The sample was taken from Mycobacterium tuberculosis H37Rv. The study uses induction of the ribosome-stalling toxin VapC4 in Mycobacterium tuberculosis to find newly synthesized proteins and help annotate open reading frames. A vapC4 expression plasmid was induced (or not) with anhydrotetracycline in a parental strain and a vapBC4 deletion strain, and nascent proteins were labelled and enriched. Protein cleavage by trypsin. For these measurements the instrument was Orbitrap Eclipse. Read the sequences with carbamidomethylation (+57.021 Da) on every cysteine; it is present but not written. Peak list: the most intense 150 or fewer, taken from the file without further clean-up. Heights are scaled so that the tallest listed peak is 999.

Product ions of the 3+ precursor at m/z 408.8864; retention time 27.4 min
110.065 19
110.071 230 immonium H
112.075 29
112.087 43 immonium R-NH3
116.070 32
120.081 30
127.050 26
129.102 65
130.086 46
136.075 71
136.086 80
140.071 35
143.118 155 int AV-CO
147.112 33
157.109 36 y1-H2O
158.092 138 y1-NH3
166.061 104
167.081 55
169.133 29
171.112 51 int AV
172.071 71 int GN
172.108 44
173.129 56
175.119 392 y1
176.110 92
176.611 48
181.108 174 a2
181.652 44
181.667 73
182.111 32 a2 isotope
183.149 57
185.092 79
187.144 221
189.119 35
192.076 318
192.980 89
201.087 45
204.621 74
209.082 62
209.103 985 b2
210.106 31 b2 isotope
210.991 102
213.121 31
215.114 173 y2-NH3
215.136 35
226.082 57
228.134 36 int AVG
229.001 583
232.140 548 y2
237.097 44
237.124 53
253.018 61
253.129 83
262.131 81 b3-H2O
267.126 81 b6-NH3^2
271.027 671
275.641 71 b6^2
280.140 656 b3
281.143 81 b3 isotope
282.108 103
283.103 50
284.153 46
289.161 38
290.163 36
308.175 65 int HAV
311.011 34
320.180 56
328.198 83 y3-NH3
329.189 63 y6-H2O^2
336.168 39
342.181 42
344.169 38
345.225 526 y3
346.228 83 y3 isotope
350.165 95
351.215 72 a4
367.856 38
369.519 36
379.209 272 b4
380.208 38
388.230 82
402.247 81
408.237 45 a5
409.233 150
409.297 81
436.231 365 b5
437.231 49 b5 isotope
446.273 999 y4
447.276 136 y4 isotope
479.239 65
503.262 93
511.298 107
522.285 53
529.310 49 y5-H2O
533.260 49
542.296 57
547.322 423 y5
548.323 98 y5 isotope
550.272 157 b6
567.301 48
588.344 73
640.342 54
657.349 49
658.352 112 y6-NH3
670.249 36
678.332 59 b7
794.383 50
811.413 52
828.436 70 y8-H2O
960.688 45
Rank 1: AHAVGNQTTIGR
Assignment confidence: 0.99
Calculated monoisotopic mass: 1223.6371 Da
Precursor mass error: +0.2 ppm
Bonds covered: 10 of 11
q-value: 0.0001
Protein: Manganese-exporting P-type ATPase (ctpC, P9WPT5)
Location: 298-309